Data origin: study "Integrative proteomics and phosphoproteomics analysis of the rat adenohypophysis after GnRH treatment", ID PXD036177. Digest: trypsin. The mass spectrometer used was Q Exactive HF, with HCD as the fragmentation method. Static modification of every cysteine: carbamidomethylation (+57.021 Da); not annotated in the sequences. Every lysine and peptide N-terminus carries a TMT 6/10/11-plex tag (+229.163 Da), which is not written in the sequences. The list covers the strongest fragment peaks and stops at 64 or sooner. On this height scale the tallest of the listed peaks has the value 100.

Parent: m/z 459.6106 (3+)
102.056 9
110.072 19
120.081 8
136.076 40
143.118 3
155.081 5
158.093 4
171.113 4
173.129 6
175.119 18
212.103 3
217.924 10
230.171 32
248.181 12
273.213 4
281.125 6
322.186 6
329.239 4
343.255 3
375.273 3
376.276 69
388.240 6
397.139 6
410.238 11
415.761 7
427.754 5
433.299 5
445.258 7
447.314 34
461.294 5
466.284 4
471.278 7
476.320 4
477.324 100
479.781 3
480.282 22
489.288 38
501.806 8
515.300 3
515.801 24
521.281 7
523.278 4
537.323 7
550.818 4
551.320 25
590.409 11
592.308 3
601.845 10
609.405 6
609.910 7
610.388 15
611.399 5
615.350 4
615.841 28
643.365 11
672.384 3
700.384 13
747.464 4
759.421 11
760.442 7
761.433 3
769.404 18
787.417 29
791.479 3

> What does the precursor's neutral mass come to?
First m/z − 1.00728, then × 3: 1375.810 Da.

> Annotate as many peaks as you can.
{"y2": 477.324, "y1": 376.276, "b3": 489.288, "whole tag": 230.171, "b7": 787.417, "b7-H2O": 769.404, "b6": 700.384, "a7": 759.421, "y3": 590.409, "b5": 643.365, "b3-H2O": 471.278, "b2": 388.240, "a3": 461.294, "int. PGG": 212.103, "y6": 791.479}

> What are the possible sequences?
GTTPGGSITK [99%]

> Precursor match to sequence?
The m/z should be 459.6098 in theory, so the error is +1.7 ppm.

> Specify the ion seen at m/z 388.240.
m/z 388.240 is b2: the first 2 residues (GT), charge 1+.

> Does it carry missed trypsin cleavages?
No site was missed.

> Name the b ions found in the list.
b2, b3, b5, b6 and b7.